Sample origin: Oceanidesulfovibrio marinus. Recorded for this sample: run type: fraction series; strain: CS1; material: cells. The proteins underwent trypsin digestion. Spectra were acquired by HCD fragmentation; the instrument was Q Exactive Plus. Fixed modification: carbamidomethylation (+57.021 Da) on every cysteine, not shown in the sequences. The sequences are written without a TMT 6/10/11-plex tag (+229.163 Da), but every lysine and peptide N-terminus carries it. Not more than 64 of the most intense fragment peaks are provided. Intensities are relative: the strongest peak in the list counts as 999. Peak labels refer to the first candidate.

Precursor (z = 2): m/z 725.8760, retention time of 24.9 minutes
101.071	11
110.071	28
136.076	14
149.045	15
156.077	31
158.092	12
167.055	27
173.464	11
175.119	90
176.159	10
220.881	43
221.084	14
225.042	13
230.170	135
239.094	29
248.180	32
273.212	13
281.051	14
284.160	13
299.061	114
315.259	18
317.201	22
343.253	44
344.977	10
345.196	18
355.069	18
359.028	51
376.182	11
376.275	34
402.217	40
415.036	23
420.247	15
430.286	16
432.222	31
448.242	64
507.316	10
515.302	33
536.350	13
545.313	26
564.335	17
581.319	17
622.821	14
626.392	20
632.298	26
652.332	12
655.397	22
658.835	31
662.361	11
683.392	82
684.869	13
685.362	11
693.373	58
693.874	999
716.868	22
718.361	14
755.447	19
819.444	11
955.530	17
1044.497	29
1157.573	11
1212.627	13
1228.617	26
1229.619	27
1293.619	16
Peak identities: 175.119 = y1, 432.222 = y3, 632.298 = y5, 343.253 = b1, 430.286 = b2, 819.444 = b5, 158.092 = y1-NH3, 1044.497 = y9-CH4SO, 755.447 = b5-CH4SO, 955.530 = b7-CH4SO, 1212.627 = b9-CH4SO, 315.259 = a1, 693.874 = p-CH4SO(2+), 716.868 = p-H2O(2+), 101.071 = Imm-Q, 230.170 = tag ion
Matches: {"LSM[Oxidation]LEAEQER": "strong, 90%"}
PTMs: oxidation on M3
Elemental formula: C57[13C]4H104N15[15N]O22S
Error: +2.6 ppm
Explained intensity: 55%
Precursor neutral mass: 1449.737 Da